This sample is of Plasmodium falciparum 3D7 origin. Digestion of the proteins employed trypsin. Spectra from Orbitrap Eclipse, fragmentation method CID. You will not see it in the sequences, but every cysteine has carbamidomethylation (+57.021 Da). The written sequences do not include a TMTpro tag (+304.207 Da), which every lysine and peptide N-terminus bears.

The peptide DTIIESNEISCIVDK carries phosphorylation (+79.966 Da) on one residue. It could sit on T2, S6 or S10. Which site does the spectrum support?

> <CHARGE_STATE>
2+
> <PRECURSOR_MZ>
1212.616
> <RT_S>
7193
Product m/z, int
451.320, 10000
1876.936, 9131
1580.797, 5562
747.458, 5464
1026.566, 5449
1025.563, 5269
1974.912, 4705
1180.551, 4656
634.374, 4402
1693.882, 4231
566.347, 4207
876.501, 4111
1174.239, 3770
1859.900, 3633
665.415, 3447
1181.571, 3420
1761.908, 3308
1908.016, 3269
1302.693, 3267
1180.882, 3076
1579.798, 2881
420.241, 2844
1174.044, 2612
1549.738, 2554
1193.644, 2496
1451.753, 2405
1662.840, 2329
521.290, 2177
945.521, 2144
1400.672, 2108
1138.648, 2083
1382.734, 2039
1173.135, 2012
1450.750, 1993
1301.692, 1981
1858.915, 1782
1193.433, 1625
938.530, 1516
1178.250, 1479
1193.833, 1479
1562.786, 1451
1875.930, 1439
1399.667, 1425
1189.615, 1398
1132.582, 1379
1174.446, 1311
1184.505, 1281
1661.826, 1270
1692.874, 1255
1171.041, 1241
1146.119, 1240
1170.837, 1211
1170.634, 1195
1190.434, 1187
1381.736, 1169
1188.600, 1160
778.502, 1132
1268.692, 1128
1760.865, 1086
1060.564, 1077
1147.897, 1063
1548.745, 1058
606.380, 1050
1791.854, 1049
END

The modified residue is S6: DTIIES(+79.97)NEISCIVDK. There is a fit between b3 at 634.374, b4 at 747.458 and b5 at 876.501 and S6, and none between b3 at 634.374, b4 at 747.458 and b5 at 876.501 and T2. A fit to y6 at 1025.563, y7 at 1138.648 and b9 at 1399.667 is obtained with S6 and not with S10.

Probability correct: 0.99
Peak identities: 420.241 (b1), 451.320 (y1), 521.290 (b2), 566.347 (y2), 606.380 (a3), 634.374 (b3), 665.415 (y3), 747.458 (b4), 778.502 (y4), 876.501 (b5), 938.530 (y5), 945.521 (b6-H3PO4), 1025.563 (y6), 1026.566 (y6 isotope), 1138.648 (y7), 1188.600 (b8-H3PO4), 1301.692 (b9-H3PO4), 1381.736 (y9), 1399.667 (b9), 1400.672 (b9 isotope), 1450.750 (y10-H3PO4), 1451.753 (y10-H3PO4 isotope), 1548.745 (y10), 1579.798 (y11-H3PO4), 1661.826 (b12-H3PO4), 1662.840 (b12-H3PO4 isotope), 1692.874 (y12-H3PO4), 1875.930 (b14-H3PO4)